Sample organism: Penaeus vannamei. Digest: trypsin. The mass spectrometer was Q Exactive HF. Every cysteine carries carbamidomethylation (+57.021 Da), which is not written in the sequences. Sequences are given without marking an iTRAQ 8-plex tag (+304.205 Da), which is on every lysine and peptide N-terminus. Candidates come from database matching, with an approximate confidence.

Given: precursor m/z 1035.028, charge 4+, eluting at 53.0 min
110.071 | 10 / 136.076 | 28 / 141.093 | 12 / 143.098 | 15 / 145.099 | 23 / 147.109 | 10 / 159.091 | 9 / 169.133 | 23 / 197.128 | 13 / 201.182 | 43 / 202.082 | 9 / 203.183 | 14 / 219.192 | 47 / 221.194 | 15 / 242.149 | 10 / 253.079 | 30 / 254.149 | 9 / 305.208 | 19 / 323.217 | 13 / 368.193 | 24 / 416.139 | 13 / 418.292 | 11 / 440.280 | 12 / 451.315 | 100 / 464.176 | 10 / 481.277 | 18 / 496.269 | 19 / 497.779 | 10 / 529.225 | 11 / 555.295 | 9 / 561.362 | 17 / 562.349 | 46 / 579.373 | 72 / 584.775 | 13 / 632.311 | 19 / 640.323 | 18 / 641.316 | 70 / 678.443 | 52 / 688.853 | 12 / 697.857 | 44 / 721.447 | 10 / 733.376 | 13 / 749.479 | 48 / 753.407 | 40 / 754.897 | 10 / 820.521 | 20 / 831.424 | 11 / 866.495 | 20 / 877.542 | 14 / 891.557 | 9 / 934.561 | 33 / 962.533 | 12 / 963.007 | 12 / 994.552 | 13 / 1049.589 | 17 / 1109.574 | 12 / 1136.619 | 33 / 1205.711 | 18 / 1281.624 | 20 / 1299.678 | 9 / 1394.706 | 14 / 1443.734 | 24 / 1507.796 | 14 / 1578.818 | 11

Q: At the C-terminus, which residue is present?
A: K = lysine.

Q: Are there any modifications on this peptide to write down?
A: No modifications to list.

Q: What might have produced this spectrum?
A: IYGDIQDGDLLATANSFDPVGNLGSYSDGGAAVQK - 99%

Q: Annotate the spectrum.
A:
136.076,Y immonium
169.133,internal-PV-CO
197.128,internal-PV
202.082,internal-NS
242.149,internal-IQ
254.149,internal-PVG
368.193,internal-PVGN
416.139,internal-QDGD
418.292,b1
451.315,y1
464.176,internal-NSFD
481.277,internal-PVGNL
561.362,y2-H2O
562.349,y2-NH3
579.373,y2
678.443,y3
749.479,y4
753.407,b4
820.521,y5
866.495,b5
877.542,y6
934.561,y7
994.552,b6
1049.589,y8
1109.574,b7
1136.619,y9
1281.624,b9
1299.678,y10
1394.706,b10
1443.734,y12
1507.796,b11
1578.818,b12

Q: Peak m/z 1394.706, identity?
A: It is b10 at m/z 1394.706: the first 10 residues (IYGDIQDGDL), charge 1+.

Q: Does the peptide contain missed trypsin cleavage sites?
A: Missed sites: 0.

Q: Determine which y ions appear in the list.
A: y1, y2, y3, y4, y5, y6, y7, y8, y9, y10 and y12.

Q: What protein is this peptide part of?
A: Hemocyanin (A0A1Y0DT76), residues 35 to 69 (shared; other genes: 3).